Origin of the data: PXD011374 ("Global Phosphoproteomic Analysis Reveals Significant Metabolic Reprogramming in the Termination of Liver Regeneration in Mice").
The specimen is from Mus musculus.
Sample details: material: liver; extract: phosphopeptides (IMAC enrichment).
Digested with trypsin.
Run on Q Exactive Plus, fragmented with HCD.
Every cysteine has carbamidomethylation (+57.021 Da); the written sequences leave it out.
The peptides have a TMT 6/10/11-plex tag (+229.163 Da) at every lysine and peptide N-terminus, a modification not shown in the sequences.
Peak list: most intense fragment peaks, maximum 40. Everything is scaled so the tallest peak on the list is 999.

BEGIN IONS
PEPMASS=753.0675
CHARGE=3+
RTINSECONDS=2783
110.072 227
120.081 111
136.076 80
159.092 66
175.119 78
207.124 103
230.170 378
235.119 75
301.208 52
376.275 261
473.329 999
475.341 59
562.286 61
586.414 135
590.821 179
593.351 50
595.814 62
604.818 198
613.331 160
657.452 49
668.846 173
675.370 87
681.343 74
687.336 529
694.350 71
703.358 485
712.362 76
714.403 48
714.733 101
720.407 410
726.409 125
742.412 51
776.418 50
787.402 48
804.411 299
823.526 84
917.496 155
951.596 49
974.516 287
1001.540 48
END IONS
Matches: {"ACTLELGPHQS(+79.97)PALPK": "99%"}
Modifications: phosphorylation on S11; Precursor error: +2.8 ppm; Explained intensity: 71%; Backbone bonds with an ion: 12 of 15; Observed mass: 2256.181 Da; Stretches of unproven order: C2-T3, P8-H9, S11-P12
Peak assignments:
imm. H	110.07
int(PH-CO)	207.12
tag ion	230.17
int(PH)	235.12
b1	301.21
y1	376.28
y2	473.33
b3	562.29
y3	586.41
y9-H3PO4 2+	593.35
b9-H2O 2+	595.81
b9 2+	604.82
y4	657.45
b10 2+	668.85
b4	675.37
b11-H3PO4 2+	703.36
precursor-H3PO4 3+	720.41
a5	776.42
b13-H3PO4 2+	787.40
b5	804.41
y6-H3PO4	823.53
b6	917.50
b7	974.52